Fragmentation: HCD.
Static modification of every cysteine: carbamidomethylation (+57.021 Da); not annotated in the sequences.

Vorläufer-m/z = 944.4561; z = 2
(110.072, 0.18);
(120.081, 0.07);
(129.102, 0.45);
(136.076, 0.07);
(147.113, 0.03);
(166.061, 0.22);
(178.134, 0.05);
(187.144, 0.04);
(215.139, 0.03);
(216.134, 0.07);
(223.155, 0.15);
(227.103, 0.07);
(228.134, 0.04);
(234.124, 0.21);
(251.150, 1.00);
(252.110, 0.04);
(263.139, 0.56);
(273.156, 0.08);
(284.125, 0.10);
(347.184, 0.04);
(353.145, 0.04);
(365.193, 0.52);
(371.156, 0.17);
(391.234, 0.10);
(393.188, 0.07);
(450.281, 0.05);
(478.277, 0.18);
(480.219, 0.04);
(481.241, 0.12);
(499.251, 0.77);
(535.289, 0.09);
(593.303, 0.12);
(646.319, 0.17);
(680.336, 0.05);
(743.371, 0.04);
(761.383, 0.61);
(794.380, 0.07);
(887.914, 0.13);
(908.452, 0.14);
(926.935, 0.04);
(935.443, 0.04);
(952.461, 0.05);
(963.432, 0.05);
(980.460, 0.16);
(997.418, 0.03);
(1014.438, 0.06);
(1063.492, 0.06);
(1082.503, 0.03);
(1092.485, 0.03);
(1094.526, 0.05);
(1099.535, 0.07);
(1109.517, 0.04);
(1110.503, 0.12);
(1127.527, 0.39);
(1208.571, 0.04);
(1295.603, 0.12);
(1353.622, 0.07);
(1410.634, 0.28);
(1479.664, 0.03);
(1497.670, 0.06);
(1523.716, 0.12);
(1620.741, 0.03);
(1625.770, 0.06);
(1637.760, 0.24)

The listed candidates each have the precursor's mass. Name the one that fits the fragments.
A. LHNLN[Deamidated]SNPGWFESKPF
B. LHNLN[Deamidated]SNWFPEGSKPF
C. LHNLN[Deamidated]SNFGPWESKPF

B (LHNLN[Deamidated]SNWFPEGSKPF). The b and y ion matches total 18 for A, 23 for B and 17 for C.

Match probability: 99%
Peak labels: 110.072 [immonium H], 120.081 [immonium F], 216.134 [int SK], 223.155 [a2+], 227.103 [int PE], 228.134 [int NL], 251.150 [b2+], 252.110 [int HN], 263.139 [y2+], 273.156 [int GSK], 284.125 [int PEG], 347.184 [b3-H2O+], 365.193 [b3+], 371.156 [int PEGS], 391.234 [y3+], 450.281 [a4+], 478.277 [b4+], 480.219 [int HNLN[Deamidated]], 499.251 [int PEGSK], 535.289 [y5+], 593.303 [b5+], 646.319 [y6-H2O+], 680.336 [b6+], 743.371 [y7-H2O+], 761.383 [y7+], 794.380 [b7+], 887.914 [y15++], 908.452 [y8+], 935.443 [prec-H2O++], 952.461 [a8+], 963.432 [b8-NH3+], 980.460 [b8+], 1094.526 [y9+], 1099.535 [a9+], 1109.517 [b9-H2O+], 1110.503 [b9-NH3+], 1127.527 [b9+], 1208.571 [y10+], 1295.603 [y11+], 1353.622 [b11+], 1410.634 [b12+], 1479.664 [b13-H2O+], 1497.670 [b13+], 1523.716 [y13+], 1620.741 [y14-NH3+], 1625.770 [b14+], 1637.760 [y14+]